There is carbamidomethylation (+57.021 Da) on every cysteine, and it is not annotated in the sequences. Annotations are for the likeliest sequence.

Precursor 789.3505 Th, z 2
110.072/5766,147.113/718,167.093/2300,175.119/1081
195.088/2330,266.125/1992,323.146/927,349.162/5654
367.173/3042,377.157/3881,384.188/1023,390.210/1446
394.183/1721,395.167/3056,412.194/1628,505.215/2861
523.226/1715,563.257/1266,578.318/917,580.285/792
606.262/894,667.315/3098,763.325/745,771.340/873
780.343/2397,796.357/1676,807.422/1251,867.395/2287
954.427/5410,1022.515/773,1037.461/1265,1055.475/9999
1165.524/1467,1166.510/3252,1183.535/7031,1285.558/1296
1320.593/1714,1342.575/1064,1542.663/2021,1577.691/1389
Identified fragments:
m/z 110.072: H immonium
m/z 167.093: int GH-CO
m/z 175.119: y1
m/z 195.088: int GH
m/z 266.125: int HQ
m/z 323.146: int GHQ
m/z 367.173: a4
m/z 377.157: b4-H2O
m/z 390.210: y4
m/z 394.183: int AGHQ
m/z 395.167: b4
m/z 505.215: b5-H2O
m/z 523.226: b5
m/z 563.257: y5-NH3
m/z 580.285: y5
m/z 606.262: b6-H2O
m/z 667.315: y6
m/z 780.343: precursor-H2O(2+)
m/z 796.357: y7
m/z 867.395: y8
m/z 954.427: y9
m/z 1037.461: y10-H2O
m/z 1055.475: y10
m/z 1165.524: y11-H2O
m/z 1166.510: y11-NH3
m/z 1183.535: y11
m/z 1320.593: y12
m/z 1577.691: precursor
Possible sequences:
1. EAGHQTSAESW[Trp->Kynurenin]GTGR (0.90)
PTMs: oxidation to kynurenine on W11 | Formula: C63H96N22O26 | Error: -0.1 ppm | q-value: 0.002 | Neutral mass: 1576.686 Da

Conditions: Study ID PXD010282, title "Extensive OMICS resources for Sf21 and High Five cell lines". Species listed for the study: Spodoptera frugiperda and Trichoplusia ni. Sample conditions: strain: Sf21; material: cells; extract: tryptic peptides, high pH reversed-phase prefractionated; method: MaxQuant Andromeda peak list, HCD FTMS. Proteins were cut into peptides with trypsin. These are deconvoluted peaks, so an ion of higher charge, the precursor included, can appear at its 1+ m/z.